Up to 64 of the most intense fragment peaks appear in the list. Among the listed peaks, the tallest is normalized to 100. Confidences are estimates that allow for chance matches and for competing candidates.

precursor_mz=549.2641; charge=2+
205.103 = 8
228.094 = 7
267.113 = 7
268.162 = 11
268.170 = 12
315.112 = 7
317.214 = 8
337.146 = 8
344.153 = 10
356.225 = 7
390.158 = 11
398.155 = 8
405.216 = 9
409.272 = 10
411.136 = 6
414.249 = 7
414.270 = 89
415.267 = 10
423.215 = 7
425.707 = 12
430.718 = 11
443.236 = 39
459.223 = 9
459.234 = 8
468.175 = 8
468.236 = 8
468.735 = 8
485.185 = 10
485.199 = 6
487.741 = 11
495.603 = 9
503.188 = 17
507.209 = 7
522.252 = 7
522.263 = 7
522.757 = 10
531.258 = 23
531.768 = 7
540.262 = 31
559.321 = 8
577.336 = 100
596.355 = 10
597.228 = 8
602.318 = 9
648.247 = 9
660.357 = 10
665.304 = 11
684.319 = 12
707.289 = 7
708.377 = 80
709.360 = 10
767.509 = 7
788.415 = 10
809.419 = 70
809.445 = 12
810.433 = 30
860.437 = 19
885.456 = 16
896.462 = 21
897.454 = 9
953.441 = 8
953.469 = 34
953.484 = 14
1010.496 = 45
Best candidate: SGGSTMYPGLK
How sure: 99%
Elemental formula: C47H76N12O16S | Backbone bonds with an ion: 8 of 10 | Cleavage: one end was not made by the enzyme | Order not fixed by the main ion series: G9-K11
Assignments: 317.21 (y3+) | 414.27 (y4+) | 577.34 (y5+) | 708.38 (y6+) | 809.42 (y7+) | 405.22 (y7++) | 896.46 (y8+) | 953.47 (y9+) | 1010.50 (y10+) | 390.16 (b5+) | 468.24 (y9-H2O++) | 468.74 (y9-NH3++) | 503.19 (b6-H2O+) | 540.26 (p-H2O++)

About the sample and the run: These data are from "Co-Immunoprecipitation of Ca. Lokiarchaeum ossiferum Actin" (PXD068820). Species: Candidatus Lokiarchaeum ossiferum. Recorded for this sample: material: formaldehyde-crosslinked cell lysate; treatment: anti-Lokiactin antibody pull-down; extract: immunoprecipitation, on-bead digest. Enzyme used for proteolysis: trypsin. Acquisition instrument: timsTOF HT.